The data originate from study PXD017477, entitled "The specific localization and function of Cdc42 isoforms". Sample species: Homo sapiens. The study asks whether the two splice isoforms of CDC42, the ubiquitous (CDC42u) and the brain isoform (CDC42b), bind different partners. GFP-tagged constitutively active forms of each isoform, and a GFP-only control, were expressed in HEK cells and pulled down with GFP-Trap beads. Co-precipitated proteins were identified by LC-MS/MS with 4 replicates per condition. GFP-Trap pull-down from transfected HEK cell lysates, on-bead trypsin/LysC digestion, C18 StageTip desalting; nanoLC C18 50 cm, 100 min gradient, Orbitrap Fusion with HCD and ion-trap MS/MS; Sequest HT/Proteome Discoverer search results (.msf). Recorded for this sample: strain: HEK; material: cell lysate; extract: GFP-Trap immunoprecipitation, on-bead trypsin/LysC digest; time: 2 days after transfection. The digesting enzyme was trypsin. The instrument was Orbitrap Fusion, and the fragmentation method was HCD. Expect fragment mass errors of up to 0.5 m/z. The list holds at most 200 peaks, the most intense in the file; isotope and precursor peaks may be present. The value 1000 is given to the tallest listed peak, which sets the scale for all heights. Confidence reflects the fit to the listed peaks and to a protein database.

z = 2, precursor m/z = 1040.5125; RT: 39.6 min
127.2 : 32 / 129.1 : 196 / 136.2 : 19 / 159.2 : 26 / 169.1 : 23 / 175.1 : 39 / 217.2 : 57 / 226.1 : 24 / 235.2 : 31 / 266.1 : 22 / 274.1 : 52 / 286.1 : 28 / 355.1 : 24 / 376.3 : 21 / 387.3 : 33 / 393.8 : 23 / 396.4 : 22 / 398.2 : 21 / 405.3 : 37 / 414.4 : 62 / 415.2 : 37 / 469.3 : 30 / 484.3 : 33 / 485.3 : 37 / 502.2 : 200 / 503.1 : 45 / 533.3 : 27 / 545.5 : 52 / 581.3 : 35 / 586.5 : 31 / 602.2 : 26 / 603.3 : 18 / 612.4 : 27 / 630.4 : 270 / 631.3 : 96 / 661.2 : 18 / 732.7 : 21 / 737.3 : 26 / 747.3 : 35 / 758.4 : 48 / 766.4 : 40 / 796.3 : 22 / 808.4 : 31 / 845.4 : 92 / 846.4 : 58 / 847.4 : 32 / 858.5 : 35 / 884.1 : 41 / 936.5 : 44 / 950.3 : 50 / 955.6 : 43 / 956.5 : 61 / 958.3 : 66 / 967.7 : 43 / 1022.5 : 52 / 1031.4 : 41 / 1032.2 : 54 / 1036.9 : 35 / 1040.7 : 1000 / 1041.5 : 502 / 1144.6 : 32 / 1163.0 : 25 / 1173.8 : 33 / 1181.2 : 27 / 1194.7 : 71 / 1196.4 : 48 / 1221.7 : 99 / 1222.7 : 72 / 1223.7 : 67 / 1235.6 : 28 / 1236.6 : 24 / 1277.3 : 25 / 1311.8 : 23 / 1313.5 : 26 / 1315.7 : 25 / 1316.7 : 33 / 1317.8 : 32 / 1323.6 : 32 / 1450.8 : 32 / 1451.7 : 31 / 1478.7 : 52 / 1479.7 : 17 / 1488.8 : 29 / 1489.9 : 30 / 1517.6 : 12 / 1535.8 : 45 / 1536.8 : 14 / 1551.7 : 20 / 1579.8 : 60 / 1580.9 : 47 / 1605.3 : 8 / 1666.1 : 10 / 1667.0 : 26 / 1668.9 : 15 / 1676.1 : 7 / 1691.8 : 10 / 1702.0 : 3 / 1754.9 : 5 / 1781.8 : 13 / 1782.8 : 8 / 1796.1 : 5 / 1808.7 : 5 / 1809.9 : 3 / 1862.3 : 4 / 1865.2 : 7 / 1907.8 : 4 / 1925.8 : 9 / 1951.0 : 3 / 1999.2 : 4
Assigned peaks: y(1)-18 = 129.1 | imm Y = 136.2 | imm W = 159.2 | y(3)-18 = 387.3 | b(4)-18 = 396.4 | y(3) = 405.3 | b(4) = 414.4 | y(4) = 533.3 | b(5) = 545.5 | b(6) = 602.2 | y(5) = 630.4 | y(5) isotope = 631.3 | a(7) = 737.3 | b(7)-18 = 747.3 | y(6) = 758.4 | y(7) = 845.4 | y(7) isotope = 846.4 | b(9) = 936.5 | y(16)(2+) = 955.6 | b(17)(2+) = 967.7 | precursor-18(2+) = 1031.4 | y(9) = 1144.6 | b(11) = 1235.6 | b(11) isotope = 1236.6 | y(11) = 1315.7 | b(13) = 1450.8 | b(13) isotope = 1451.7 | y(12) = 1478.7 | y(12) isotope = 1479.7 | y(13)-18 = 1517.6 | y(13) = 1535.8 | y(13) isotope = 1536.8 | y(14) = 1667.0 | b(15) = 1676.1 | y(15) = 1781.8 | y(15) isotope = 1782.8
Assignment: GLKDMGYGNWISKPQEEK [high]
Modified residues: none; Elemental formula: C92H142N24O29S; Mass error: +0.4 ppm; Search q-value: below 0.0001; From protein: Double-stranded RNA-specific adenosine deaminase (ADAR, P55265); Stretches of unproven order: G1-L2, G8-N9, W10-I11